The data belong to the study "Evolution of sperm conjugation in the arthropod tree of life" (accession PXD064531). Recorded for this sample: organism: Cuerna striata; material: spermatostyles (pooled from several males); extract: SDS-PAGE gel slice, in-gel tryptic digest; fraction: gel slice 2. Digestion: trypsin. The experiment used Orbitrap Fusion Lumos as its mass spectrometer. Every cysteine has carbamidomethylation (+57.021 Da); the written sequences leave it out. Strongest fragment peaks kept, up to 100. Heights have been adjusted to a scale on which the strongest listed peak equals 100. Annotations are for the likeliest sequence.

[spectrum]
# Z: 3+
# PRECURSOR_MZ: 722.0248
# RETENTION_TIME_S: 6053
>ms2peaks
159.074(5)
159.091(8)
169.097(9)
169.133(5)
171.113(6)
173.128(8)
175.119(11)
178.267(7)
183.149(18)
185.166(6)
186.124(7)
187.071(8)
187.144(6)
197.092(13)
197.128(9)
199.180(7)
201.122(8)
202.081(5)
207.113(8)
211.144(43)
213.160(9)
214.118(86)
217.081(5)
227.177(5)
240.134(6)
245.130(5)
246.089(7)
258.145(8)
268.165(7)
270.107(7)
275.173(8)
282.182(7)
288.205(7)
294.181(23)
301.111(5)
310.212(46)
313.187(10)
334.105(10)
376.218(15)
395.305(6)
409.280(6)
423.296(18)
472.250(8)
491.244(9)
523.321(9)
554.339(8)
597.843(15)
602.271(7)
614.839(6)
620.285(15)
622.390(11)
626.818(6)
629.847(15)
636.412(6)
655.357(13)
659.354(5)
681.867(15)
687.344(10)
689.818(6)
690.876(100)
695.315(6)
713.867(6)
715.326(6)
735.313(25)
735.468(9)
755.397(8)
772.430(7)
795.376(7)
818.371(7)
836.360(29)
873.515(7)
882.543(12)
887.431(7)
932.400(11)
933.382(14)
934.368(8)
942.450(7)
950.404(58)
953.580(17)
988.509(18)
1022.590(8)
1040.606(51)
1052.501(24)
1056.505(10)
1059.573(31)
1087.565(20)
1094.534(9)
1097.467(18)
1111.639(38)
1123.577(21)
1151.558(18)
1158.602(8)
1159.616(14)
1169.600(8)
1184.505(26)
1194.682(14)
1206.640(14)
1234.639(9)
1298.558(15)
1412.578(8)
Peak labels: [(186.124, "a2"), (197.092, "b2-17"), (214.118, "b2"), (258.145, "y2-17"), (275.173, "y2"), (310.212, "VPL internal"), (313.187, "b3"), (376.218, "y3"), (409.280, "VPLV internal"), (423.296, "PLVL internal"), (491.244, "y4"), (523.321, "b5"), (554.339, "PLVLM internal"), (602.271, "y5-18"), (620.285, "y5"), (622.390, "b6"), (735.313, "y6"), (735.468, "b7"), (836.360, "y7"), (932.400, "y8-18"), (933.382, "y8-17"), (950.404, "y8"), (1097.467, "y9"), (1184.505, "y10"), (1298.558, "y11")]
ID: VNVPLVLMNSFNTDEDTQK (prob. 99%)
Calculated monoisotopic mass: 2163.0518 Da
Precursor mass error: +0.4 ppm
Backbone bonds with an ion: 15 of 18
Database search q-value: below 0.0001
Observed mass: 2163.053 Da